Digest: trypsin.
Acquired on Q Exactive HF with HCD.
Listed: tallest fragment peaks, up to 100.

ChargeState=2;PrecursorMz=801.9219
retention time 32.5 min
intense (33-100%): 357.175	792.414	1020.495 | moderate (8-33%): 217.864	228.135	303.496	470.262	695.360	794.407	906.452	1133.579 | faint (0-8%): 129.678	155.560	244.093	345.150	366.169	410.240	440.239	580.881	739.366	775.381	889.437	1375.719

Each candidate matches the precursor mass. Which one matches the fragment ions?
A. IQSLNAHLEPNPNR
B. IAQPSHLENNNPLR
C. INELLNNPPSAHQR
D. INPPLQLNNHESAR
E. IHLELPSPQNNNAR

Answer: C
b and y ions matched in the spectrum: 0 for A, 1 for B, 10 for C, 2 for D and 0 for E.

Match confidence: 0.99
Marked peaks: b2 228.135; internal-NE 244.093; b3 357.175; y3 440.239; b4 470.262; y6 695.360; y7-NH3 775.381; y7 792.414; b7-NH3 794.407; y8-NH3 889.437; y8 906.452; y9 1020.495; y10 1133.579; y12 1375.719